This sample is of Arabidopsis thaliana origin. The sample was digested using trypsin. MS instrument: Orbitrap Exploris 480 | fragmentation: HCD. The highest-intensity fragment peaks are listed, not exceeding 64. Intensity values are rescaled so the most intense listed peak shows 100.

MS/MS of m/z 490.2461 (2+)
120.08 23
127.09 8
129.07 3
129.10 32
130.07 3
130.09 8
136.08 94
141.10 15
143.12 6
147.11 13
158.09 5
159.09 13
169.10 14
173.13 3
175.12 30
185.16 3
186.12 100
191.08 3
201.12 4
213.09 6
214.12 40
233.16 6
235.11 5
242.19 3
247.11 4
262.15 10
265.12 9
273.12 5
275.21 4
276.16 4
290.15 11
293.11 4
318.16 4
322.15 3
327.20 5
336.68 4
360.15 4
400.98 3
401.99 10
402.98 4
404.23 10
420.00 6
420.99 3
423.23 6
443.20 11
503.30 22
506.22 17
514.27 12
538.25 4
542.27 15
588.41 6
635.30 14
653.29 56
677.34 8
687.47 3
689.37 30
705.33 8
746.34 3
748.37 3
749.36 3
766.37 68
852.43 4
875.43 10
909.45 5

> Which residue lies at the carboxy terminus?
Arginine [R].

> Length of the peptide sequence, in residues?
Residues: 8.

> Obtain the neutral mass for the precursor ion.
In daltons, 978.478, from (m/z − 1.00728) × 2.

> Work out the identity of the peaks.
120.08: immonium F; 158.09: y1-NH3; 175.12: y1; 186.12: a2; 214.12: b2; 235.11: int(FS); 273.12: y2-NH3; 290.15: y2; 327.20: b3; 506.22: y4; 653.29: y5; 748.37: y6-H2O; 766.37: y6

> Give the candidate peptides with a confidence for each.
NVIFSEDR (prob. 99%)
Further peaks fit a co-eluting peptide: NRDGVYEPDFEK/3 at m/z 490.23, with 147.11: y1; 423.23: y3; 443.20: b4; 538.25: y4; 542.27: b5; 635.30: y5; 705.33: b6